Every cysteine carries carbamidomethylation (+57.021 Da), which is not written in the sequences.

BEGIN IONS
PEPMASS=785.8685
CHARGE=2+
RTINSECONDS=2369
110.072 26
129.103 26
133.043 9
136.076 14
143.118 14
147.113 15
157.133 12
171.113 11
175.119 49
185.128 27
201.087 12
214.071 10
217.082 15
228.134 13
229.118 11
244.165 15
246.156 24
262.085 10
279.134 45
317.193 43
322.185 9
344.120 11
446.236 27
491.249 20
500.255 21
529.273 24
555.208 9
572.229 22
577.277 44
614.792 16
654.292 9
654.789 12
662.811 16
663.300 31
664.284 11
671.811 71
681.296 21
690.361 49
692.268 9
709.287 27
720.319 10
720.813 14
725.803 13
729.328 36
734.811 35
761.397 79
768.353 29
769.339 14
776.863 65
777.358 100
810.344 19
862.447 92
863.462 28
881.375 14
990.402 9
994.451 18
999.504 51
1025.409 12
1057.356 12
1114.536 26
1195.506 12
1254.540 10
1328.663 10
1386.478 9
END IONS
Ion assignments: 175.119 is y1 +R, 246.156 is y2 +A, 317.193 is y3 +A, 446.236 is y4 +E, 577.277 is y5 +M, 690.361 is y6 +L, 761.397 is y7 +A, 862.447 is y8 +T, 999.504 is y9 +H, 500.255 is y9²⁺, 1114.536 is y10 +D, 614.792 is y11²⁺ +N, 671.811 is y12²⁺ +N, 729.328 is y13²⁺ +D, 229.118 is b2 +LD, 572.229 is b5 +NND, 709.287 is b6 +H, 810.344 is b7 +T, 881.375 is b8 +A, 994.451 is b9 +L, 1254.540 is b11 +ME, 663.300 is b12²⁺ +A, 491.249 is y9-H2O²⁺, 662.811 is y12-H2O²⁺, 720.319 is y13-H2O²⁺, 720.813 is y13-NH3²⁺, 555.208 is b5-NH3, 692.268 is b6-NH3, 654.292 is b12-H2O²⁺, 681.296 is a6, 776.863 is precursor-H2O²⁺, 777.358 is precursor-NH3²⁺, 157.133 is internal AL-CO, 185.128 is internal AL, 201.087 is internal EA, 344.120 is internal DNN, 110.072 is H immonium, 654.789 is b12-H2O²⁺+i
Candidate: LDNNDHTALMEAAR - 99%
Molecular formula: C63H103N21O24S | Mass error: +1.2 ppm | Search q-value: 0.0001 | From protein: Ankyrin repeat protein 1 (GL50803_0017585, A8B4Q4) | Residues: 442-455 | Organism: Giardia intestinalis | Order not shown by the fragments: none

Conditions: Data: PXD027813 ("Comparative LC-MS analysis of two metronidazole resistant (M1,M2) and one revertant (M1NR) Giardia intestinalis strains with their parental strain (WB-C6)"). The sample was obtained from Giardia lamblia ATCC 50803. Recorded for this sample: material: trophozoite cells; medium: TYI-S-33; strain: WB-C6; genotype: parental, metronidazole sensitive. Enzyme: trypsin. Setup: Q Exactive Plus, HCD.